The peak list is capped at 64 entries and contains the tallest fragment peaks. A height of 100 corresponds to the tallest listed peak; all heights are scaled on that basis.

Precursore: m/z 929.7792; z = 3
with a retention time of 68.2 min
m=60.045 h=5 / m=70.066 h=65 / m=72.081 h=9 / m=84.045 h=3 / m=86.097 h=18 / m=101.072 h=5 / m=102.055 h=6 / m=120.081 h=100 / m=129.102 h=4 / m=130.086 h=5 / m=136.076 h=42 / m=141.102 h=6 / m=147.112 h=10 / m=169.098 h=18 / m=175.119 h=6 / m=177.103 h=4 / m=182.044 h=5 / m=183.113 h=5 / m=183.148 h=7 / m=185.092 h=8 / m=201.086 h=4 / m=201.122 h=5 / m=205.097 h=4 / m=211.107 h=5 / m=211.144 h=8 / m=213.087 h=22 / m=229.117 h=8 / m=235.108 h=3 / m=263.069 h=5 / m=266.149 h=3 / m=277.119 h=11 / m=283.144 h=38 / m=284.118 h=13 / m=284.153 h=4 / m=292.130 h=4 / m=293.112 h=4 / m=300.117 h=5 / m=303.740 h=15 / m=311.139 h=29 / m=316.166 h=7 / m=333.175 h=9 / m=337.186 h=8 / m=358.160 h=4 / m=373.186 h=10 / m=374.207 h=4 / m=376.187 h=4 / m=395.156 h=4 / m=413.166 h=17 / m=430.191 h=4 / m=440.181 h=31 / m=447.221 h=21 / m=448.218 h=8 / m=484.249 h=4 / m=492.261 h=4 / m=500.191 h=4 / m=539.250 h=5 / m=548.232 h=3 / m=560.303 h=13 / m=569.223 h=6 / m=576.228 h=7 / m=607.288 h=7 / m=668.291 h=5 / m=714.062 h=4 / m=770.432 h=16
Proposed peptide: YFEVEPAPAFGFSPDAEYPIINGEK
Confidence: 0.90
Theoretical neutral mass: 2786.3116 Da
Bonds covered: 9 of 24
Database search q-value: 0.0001
Source protein: Acetylornithine deacetylase/Succinyl-diaminopimelate desuccinylase or related deacylase (ArgE) (FTRO_0013150, A0A3F3H6M6)
Position in protein: 163-187
Organism: Fructobacillus tropaeoli
Ion assignments:
m=60.045 h=5 "imm. S" / m=70.066 h=65 "imm. P" / m=72.081 h=9 "imm. V" / m=84.045 h=3 "imm. E-H2O" / m=86.097 h=18 "imm. L/I" / m=101.072 h=5 "unknown" / m=102.055 h=6 "imm. E" / m=120.081 h=100 "imm. F" / m=129.102 h=4 "y1-H2O" / m=130.086 h=5 "y1-NH3" / m=136.076 h=42 "imm. Y" / m=141.102 h=6 "int PA-CO" / m=147.112 h=10 "y1" / m=169.098 h=18 "int PA" / m=175.119 h=6 "unknown" / m=177.103 h=4 "int FG-CO" / m=182.044 h=5 "unknown" / m=183.113 h=5 "unknown" / m=183.148 h=7 "int PI-CO" / m=185.092 h=8 "int SP" / m=201.086 h=4 "int AE" / m=201.122 h=5 "int EV-CO" / m=205.097 h=4 "int FG" / m=211.107 h=5 "int EV-H2O" / m=211.144 h=8 "int PI" / m=213.087 h=22 "int PD" / m=229.117 h=8 "int EV" / m=235.108 h=3 "int FS" / m=263.069 h=5 "unknown" / m=266.149 h=3 "int PAP" / m=277.119 h=11 "int FE" / m=283.144 h=38 "a2" / m=284.118 h=13 "unknown" / m=284.153 h=4 "unknown" / m=292.130 h=4 "int GFS" / m=293.112 h=4 "int EY" / m=300.117 h=5 "int SPD" / m=303.740 h=15 "unknown" / m=311.139 h=29 "b2" / m=316.166 h=7 "int PAF" / m=333.175 h=9 "y3" / m=337.186 h=8 "int PAPA" / m=358.160 h=4 "int EVE" / m=373.186 h=10 "int PAFG" / m=374.207 h=4 "int YPI" / m=376.187 h=4 "int FEV" / m=395.156 h=4 "unknown" / m=413.166 h=17 "int PDAE" / m=430.191 h=4 "y4-NH3" / m=440.181 h=31 "b3" / m=447.221 h=21 "y4" / m=448.218 h=8 "unknown" / m=484.249 h=4 "unknown" / m=492.261 h=4 "unknown" / m=500.191 h=4 "unknown" / m=539.250 h=5 "b4" / m=548.232 h=3 "unknown" / m=560.303 h=13 "y5" / m=569.223 h=6 "unknown" / m=576.228 h=7 "int PDAEY" / m=607.288 h=7 "int PAFGFS" / m=668.291 h=5 "b5" / m=714.062 h=4 "unknown" / m=770.432 h=16 "y7"

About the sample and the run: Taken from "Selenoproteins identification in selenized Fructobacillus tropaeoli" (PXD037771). Taxon: Fructobacillus tropaeoli. The sample: strain: CRL 2034; material: cell-free extract; medium: MRSf; time: 24 h growth; extract: size-exclusion chromatography selenium peak fraction, trypsin digest. enzyme=trypsin. Acquired on Q Exactive HF with HCD.